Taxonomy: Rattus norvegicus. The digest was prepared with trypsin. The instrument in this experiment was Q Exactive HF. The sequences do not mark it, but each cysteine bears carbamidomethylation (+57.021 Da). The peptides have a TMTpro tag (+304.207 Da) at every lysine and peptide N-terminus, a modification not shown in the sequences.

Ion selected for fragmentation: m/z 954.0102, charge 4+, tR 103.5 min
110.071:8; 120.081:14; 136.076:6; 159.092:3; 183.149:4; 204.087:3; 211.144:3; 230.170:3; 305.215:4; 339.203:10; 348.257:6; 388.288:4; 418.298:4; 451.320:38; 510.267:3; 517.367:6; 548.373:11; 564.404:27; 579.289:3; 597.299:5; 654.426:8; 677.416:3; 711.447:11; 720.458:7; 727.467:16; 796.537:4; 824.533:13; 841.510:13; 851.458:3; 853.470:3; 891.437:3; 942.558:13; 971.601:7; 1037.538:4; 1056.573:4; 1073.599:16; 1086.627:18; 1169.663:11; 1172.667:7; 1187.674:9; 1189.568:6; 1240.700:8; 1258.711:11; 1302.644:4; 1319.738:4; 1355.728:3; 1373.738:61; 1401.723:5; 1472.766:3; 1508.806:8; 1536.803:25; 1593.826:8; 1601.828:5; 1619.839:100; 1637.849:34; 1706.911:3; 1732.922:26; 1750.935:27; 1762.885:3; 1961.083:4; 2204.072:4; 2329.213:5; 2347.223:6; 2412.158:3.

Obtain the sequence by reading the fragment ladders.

The precursor, m/z 954.0102 with charge state 4+, has neutral mass 3812.012 Da.

The y ladder begins at 19.018 (water plus a proton) and is read from the C-terminus:
y1 451.320: +432.302 = K(+304.21)
y2 564.404: +113.084 = L/I
y3 727.467: +163.063 = Y
y4 841.510: +114.043 = N
y5 942.558: +101.048 = T
y6 1073.599: +131.041 = M
y7 1172.667: +99.068 = V
y8 1319.738: +147.071 = F
Gap between the last y ion and the whole peptide (MH+): 2493.28 = an open gap

b series, N-terminal residue first, counted from a proton (1.007):
b1 418.298: +417.291 = L/I with the terminal +304.21
b2 517.367: +99.069 = V
b3 654.426: +137.059 = H
b4 711.447: +57.021 = G
b5 824.533: +113.086 = L/I
b6 971.601: +147.068 = F
b7 1086.627: +115.026 = D
b8 1187.674: +101.047 = T
b9 1258.711: +71.037 = A
b10 1373.738: +115.027 = D
b11 1536.803: +163.065 = Y
b12 1637.849: +101.046 = T
b13 1750.935: +113.086 = L/I
b15 1961.083: +210.148 = perhaps L/I + P (order unknown)
b ion 2347.223: +386.140 = an open gap

From b 2347.223, y 1319.738 and the neutral mass: 147.07 = F

The steps fix LVHGLFDTADYTL<210.148><386.140>FFVMTNYLK, where a mass stands for residues that they leave open. Any L could be I.

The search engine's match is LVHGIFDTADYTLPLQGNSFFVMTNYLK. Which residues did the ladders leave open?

Gap 210.148 -> PL (210.137)
Gap 386.140 -> QGNS (386.155)
Peptide mass: 3812.014 Da (calculated).

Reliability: 0.99
Peak identities: imm. H (110.071), imm. F (120.081), imm. Y (136.076), internal-LP-CO (183.149), internal-LP (211.144), cleaved tag (305.215), internal-PLQ (339.203), b1 (418.298), y1 (451.320), internal-PLQGN (510.267), b2 (517.367), y2 (564.404), internal-PLQGNS (597.299), b3 (654.426), b4 (711.447), y3 (727.467), a5 (796.537), b5 (824.533), y4 (841.510), y5 (942.558), b6 (971.601), y6-NH3 (1056.573), y6 (1073.599), b7 (1086.627), b8-H2O (1169.663), y7 (1172.667), b8 (1187.674), b9-H2O (1240.700), b9 (1258.711), y8 (1319.738), b10-H2O (1355.728), b10 (1373.738), a11 (1508.806), b11 (1536.803), b12-H2O (1619.839), b12 (1637.849), b13-H2O (1732.922), b13 (1750.935), b15 (1961.083), b19-H2O (2329.213), b19 (2347.223)